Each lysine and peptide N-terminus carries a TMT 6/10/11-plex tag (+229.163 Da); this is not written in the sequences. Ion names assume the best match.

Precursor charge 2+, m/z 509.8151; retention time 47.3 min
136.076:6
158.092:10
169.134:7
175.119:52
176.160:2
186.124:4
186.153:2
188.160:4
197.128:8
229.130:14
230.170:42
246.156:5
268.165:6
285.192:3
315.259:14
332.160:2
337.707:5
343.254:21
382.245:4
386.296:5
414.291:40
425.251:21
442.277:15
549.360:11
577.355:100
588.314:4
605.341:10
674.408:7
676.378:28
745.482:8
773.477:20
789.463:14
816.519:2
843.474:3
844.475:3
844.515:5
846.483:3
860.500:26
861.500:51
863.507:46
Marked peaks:
y1 +R 175.119
y2 +A 246.156
y4 +PV 442.277
y5 +Y 605.341
y6 +A 676.378
b1 +L 343.254
b2 +A 414.291
b3 +Y 577.355
b4 +P 674.408
b5 +V 773.477
b6 +A 844.515
y1-17 158.092
y2-17 229.130
y4-17 425.251
y5-17 588.314
a1 315.259
a2 386.296
a3 549.360
a5 745.482
a6 816.519
int PV-28 169.134
int PV 197.128
int PVA 268.165
int AYP 332.160
imm. Y 136.076
tag ion 230.170
Proposed sequence: LAYPVAR (prob. 0.99)
Chemical formula: C45[13C]4H80N11[15N]O11
Calculated mass: 1017.6174 Da
Precursor mass error: -1.7 ppm
Backbone bonds with an ion: 6 of 6
Order taken from the database: none

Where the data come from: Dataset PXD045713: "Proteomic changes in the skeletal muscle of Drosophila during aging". The sample material stems from Drosophila melanogaster. Experimental condition: run type: fraction series; strain: w1118; material: thorax (skeletal muscle), male; mixed conditions: age 1 week and 8 weeks; fraction: 3. The digest was prepared with trypsin. Tandem mass spectra were obtained on Orbitrap Fusion by means of HCD fragmentation.